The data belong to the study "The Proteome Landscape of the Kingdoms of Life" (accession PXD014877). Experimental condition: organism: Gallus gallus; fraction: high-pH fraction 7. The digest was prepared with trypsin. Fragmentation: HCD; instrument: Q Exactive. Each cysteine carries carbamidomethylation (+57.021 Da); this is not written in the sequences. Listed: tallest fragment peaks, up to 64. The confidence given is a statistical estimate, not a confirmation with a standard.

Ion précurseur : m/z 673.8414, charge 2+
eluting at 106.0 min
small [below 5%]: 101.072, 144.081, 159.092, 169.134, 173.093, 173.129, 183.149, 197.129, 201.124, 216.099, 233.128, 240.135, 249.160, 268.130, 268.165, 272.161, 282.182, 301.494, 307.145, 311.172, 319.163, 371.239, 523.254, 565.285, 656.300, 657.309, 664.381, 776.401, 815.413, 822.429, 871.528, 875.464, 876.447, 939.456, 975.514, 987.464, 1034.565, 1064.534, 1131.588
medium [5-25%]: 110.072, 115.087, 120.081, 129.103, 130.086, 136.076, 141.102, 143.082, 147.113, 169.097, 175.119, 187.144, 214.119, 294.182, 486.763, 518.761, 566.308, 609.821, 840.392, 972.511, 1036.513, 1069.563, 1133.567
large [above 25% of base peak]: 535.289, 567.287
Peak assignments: {"y1 +K": 147.113, "y3 +GD": 319.163, "y5 +GF": 523.254, "y8 +GM(ox)L": 840.392, "y9 +V": 939.456, "y10 +P": 1036.513, "y10^2+": 518.761, "y11 +P": 1133.567, "y11^2+": 567.287, "b2 +AA": 143.082, "b3 +A": 214.119, "b4 +P": 311.172, "y1-H2O": 129.103, "y1-NH3": 130.086, "y9-CH4SO": 875.464, "y10-CH4SO": 972.511, "y10-CH4SO^2+": 486.763, "y11-CH4SO": 1069.563, "y11-CH4SO^2+": 535.289, "a2": 115.087, "AP-CO internal": 141.102, "AP internal": 169.097, "PV-CO internal": 169.134, "PV internal": 197.129, "AAP internal": 240.135, "PPV internal": 294.182, "immonium F": 120.081}
Assignment: AAAPPVGM(ox)LGFGDK
ID confidence: 99%
Also possible: none close
Modifications: oxidation on M8
Formula: C60H95N15O18S
Monoisotopic mass: 1345.6700 Da
Protein: Nuclear pore complex protein Nup153 (NUP153, A0A8V0YGY2)
Protein positions: 700-713
Organism: Gallus gallus
Order not fixed by the main ion series: G7-L9, G10-F11, G12-D13